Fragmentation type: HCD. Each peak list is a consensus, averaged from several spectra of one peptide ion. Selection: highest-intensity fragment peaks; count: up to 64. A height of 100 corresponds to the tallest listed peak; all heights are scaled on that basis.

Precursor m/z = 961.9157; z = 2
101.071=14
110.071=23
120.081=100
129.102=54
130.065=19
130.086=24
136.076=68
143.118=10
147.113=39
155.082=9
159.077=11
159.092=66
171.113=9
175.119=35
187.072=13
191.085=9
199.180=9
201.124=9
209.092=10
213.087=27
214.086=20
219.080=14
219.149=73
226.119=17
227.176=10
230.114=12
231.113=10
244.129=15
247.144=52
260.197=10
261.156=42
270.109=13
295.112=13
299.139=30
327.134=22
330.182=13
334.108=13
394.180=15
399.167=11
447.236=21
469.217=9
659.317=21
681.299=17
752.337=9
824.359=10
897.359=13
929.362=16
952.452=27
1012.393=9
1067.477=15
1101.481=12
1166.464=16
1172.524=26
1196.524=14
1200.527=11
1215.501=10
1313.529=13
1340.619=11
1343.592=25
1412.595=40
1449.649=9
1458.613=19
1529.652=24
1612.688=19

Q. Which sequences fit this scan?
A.
* VFM(ox)ADFEDSLAPDWNK and a sodium ion in place of a proton (+21.982 Da), position not fixed by the fragments: confident

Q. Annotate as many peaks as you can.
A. [(120.081, "immonium F"), (129.102, "y(1)-H2O"), (130.086, "y(1)-NH3"), (147.113, "y(1)"), (159.077, "internal AD-CO"), (159.092, "immonium W"), (187.072, "internal AD"), (191.085, "internal M(ox)A-CO"), (201.124, "internal SL"), (219.080, "internal M(ox)A"), (219.149, "a(2)"), (244.129, "y(2)-NH3"), (247.144, "b(2)"), (261.156, "y(2)"), (295.112, "internal FM(ox)"), (330.182, "b(3)-CH4SO"), (334.108, "internal M(ox)AD"), (394.180, "b(3)"), (447.236, "y(3)"), (681.299, "y(5)"), (752.337, "y(6)"), (952.452, "y(8)"), (1067.477, "y(9)"), (1196.524, "y(10)"), (1343.592, "y(11)"), (1412.595, "b(13)-CH4SO"), (1458.613, "y(12)"), (1529.652, "y(13)"), (1612.688, "y(14)-CH4SO")]

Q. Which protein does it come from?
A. Malate synthase A (aceB, P08997), residues 113 to 128.

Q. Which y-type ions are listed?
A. y1, y2, y3, y5, y6, y8, y9, y10, y11, y12 and y13.